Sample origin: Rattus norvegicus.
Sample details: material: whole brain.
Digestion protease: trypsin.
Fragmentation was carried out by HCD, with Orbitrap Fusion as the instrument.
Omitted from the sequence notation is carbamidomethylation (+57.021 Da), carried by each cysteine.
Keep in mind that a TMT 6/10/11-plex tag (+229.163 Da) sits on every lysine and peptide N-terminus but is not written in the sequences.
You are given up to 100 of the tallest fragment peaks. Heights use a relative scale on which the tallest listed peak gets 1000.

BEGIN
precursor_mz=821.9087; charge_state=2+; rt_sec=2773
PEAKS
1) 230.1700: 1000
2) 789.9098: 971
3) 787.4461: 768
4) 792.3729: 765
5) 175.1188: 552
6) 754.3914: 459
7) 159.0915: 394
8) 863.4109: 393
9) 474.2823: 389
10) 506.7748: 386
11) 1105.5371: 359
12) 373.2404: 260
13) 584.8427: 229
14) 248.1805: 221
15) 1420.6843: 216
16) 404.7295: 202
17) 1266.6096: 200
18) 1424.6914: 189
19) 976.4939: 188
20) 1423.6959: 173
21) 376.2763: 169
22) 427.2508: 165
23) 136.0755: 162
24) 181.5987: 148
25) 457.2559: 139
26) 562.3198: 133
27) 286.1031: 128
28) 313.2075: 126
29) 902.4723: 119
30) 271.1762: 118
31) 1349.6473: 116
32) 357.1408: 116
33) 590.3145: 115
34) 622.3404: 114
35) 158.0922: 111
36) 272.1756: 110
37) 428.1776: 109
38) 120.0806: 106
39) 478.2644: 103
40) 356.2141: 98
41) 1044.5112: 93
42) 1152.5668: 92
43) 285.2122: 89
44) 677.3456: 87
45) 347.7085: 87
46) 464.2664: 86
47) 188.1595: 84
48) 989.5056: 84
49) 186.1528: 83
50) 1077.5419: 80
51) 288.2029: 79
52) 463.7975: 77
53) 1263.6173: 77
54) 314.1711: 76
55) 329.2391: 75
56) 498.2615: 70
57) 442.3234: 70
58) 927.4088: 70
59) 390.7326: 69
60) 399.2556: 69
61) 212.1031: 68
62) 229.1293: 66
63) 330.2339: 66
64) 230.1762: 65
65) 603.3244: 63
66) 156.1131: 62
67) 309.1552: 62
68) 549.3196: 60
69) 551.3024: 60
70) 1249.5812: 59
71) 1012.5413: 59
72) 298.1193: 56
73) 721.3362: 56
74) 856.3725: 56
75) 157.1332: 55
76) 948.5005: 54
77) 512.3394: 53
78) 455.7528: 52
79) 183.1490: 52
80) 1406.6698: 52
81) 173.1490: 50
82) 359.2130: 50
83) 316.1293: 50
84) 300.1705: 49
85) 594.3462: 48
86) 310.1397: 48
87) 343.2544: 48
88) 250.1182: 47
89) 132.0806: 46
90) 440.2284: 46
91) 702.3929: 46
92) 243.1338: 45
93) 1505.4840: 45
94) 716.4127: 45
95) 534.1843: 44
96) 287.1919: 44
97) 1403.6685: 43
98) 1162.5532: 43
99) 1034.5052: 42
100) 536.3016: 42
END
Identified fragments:
- y1+, 175.1188
- y2+, 288.2029
- y3+, 474.2823
- y4+, 603.3244
- y5+, 716.4127
- y6+, 787.4461
- y7+, 902.4723
- y8+, 989.5056
- y9+, 1152.5668
- y10+, 1266.6096
- b5+, 856.3725
- b6+, 927.4088
- y1-NH3+, 158.0922
- y2-NH3+, 271.1762
- y3-NH3+, 457.2559
- y10-NH3+, 1249.5812
- b2-CH4SO+, 427.2508
- b3-CH4SO+, 590.3145
- b4-CH4SO+, 677.3456
- b5-CH4SO+, 792.3729
- b6-CH4SO+, 863.4109
- b7-CH4SO+, 976.4939
- b8-CH4SO+, 1105.5371
- precursor-CH4SO++, 789.9098
- internal AIE, 314.1711
- imm Y, 136.0755
- imm W, 159.0915
- cleaved tag, 230.1700
Peptide call: M[Oxidation]NYSDAIEWLR [99%]
Monoisotopic mass: 1641.8024 Da
Mass error: +0.3 ppm
Share of listed intensity explained: 52%
Bond coverage: 10 of 10
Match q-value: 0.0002
Observed mass: 1641.803 Da